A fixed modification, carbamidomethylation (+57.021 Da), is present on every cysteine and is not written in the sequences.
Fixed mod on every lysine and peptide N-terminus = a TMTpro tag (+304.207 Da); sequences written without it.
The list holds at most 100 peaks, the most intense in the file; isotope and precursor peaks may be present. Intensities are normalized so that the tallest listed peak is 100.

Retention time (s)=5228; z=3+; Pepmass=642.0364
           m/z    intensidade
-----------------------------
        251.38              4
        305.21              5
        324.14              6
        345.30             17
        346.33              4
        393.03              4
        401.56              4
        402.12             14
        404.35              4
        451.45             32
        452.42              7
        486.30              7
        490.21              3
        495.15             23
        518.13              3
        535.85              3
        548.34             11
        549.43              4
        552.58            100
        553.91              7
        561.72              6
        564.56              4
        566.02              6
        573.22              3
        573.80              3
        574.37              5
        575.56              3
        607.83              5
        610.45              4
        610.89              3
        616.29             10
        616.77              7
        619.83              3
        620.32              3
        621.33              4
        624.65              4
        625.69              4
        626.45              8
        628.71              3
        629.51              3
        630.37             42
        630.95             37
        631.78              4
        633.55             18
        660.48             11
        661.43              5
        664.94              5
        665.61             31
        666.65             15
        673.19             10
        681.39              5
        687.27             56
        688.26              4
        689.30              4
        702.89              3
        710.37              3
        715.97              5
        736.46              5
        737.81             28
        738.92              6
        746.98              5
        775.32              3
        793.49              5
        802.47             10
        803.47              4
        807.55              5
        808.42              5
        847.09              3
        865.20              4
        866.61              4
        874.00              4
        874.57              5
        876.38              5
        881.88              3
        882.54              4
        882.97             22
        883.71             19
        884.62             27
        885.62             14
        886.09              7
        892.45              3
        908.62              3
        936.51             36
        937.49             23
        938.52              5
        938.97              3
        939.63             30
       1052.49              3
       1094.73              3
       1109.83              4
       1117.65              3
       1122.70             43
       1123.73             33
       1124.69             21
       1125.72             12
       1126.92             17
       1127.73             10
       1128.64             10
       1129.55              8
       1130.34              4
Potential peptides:
1. ANAVFEWHITK (prob. 99%)
Modified residues: only the fixed ones
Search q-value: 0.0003
Taxon: Mus musculus
Residues whose order the peaks leave open: A1-V4
Fragment assignments: 402.12 (y4++) | 451.45 (y1) | 452.42 (y1 iso1) | 495.15 (y5++) | 552.58 (y2) | 630.37 (b8++) | 660.48 (b4) | 661.43 (b4 iso1) | 665.61 (y3) | 666.65 (y3 iso1) | 687.27 (b9++) | 737.81 (b10++) | 802.47 (y4) | 803.47 (y4 iso1) | 807.55 (b5) | 936.51 (b6) | 937.49 (b6 iso1) | 1117.65 (y6) | 1122.70 (b7) | 1123.73 (b7 iso1)

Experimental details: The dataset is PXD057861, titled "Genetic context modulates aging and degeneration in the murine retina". Sample source (organism): Mus musculus. Proteins were cut into peptides with trypsin. Tandem mass spectra were obtained on Orbitrap Eclipse by means of CID fragmentation. Expect fragment mass errors of up to 0.5 m/z.